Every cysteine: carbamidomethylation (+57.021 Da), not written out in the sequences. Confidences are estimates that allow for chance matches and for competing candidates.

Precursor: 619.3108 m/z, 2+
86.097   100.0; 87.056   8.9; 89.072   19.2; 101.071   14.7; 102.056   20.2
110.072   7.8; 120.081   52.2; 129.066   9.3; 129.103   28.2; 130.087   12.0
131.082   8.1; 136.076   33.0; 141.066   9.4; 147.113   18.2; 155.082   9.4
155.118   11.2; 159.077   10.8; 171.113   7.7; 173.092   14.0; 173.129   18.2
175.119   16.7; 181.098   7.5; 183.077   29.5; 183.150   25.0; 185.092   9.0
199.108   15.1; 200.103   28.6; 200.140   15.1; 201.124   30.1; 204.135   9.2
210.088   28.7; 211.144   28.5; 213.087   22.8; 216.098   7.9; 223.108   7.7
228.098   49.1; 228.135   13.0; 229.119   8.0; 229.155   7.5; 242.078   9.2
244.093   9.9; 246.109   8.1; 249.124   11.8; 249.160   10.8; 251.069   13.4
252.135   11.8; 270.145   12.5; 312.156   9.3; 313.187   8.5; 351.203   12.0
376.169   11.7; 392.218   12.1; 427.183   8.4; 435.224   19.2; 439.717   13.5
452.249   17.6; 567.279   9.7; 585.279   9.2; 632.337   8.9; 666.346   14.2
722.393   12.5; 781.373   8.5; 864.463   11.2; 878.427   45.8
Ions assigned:
m/z 147.113: y1
m/z 722.393: y6
m/z 200.103: b2
m/z 129.103: y1-H2O
m/z 130.087: y1-NH3
m/z 183.077: b2-NH3
m/z 87.056: Imm-N
m/z 101.071: Imm-Q
m/z 120.081: Imm-F
Top candidate: AQMANPMFVTK, fairly high, 90%
Modifications: none; Formula: C54H88N14O15S2; Matched intensity: 19%; Cleavages seen: 3 of 10; Observed mass: 1236.607 Da; Residues the ladder does not order: A1-Q2, M3-N5, P6-T10

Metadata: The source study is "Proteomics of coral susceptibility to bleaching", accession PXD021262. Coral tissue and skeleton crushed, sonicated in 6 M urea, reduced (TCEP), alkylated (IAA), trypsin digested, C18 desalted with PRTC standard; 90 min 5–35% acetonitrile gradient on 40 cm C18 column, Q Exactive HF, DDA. Experimental condition: organism: Montipora capitata; material: coral tissue and skeletal matrix. Proteins were proteolysed with trypsin. Fragmentation type: HCD.